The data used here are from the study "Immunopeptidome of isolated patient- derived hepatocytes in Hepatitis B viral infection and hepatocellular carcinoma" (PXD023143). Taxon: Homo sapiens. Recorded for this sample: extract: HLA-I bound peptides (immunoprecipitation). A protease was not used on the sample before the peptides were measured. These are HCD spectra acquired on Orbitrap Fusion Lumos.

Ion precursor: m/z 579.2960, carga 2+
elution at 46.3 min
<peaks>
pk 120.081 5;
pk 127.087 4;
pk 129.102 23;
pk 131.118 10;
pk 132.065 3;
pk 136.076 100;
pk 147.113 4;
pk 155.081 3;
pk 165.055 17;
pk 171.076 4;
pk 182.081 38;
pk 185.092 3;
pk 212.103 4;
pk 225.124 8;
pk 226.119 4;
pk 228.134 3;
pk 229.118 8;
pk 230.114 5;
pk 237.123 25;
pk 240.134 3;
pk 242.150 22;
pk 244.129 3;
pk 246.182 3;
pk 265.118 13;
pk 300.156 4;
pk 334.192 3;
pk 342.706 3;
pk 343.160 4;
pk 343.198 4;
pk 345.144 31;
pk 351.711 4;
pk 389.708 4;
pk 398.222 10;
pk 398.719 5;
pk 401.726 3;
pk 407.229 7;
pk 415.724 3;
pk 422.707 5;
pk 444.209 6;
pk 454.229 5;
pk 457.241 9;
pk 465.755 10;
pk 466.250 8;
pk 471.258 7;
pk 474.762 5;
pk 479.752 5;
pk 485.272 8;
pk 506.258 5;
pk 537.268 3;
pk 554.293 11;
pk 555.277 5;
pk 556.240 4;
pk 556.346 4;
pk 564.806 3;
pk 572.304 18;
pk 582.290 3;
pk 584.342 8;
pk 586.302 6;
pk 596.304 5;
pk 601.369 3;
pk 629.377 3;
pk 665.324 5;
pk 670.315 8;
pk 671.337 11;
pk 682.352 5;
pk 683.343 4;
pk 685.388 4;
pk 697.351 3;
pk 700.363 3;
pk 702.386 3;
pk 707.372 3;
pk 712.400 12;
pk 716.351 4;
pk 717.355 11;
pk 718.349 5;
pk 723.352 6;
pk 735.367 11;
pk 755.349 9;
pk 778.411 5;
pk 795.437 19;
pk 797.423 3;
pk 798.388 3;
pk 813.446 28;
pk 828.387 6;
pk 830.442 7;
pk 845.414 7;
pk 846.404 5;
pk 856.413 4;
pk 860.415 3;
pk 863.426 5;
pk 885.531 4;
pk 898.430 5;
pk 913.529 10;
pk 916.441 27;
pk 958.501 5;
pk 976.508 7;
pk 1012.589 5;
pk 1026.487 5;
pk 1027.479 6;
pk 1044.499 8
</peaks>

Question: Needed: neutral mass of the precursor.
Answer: 1156.577 Da, calculated as (m/z − 1.00728) × 2.

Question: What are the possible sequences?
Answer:
1. IQKDVQTYY | 99%

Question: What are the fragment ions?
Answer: Y immonium at 136.08 | y1 at 182.08 | int(QT-H2O) at 212.10 | b2-NH3 at 225.12 | int(VQ) at 228.13 | int(QT) at 230.11 | int(TY-CO) at 237.12 | b2 at 242.15 | int(KD) at 244.13 | int(TY) at 265.12 | int(DVQ) at 343.16 | int(KDV) at 343.20 | y2 at 345.14 | b7-H2O^2 at 398.22 | b7^2 at 407.23 | int(DVQT) at 444.21 | int(QKDV) at 471.26 | b8-H2O^2 at 479.75 | b4 at 485.27 | y4-H2O at 556.24 | a5 at 556.35 | b5 at 584.34 | b6 at 712.40 | b7-H2O at 795.44 | b7 at 813.45 | y7-H2O at 898.43 | y7 at 916.44 | b8-H2O at 958.50 | b8 at 976.51 | y8-H2O at 1026.49 | y8-NH3 at 1027.48 | y8 at 1044.50

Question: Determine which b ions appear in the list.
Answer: b2, b4, b5, b6, b7 and b8.

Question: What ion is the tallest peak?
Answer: The peak at m/z 136.076 is assigned to Y immonium, which represents the immonium ion of tyrosine.

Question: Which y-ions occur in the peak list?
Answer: y1, y2, y7 and y8.

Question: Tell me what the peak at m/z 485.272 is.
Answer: The ion b4 accounts for m/z 485.272: the first 4 residues (IQKD), charge 1+.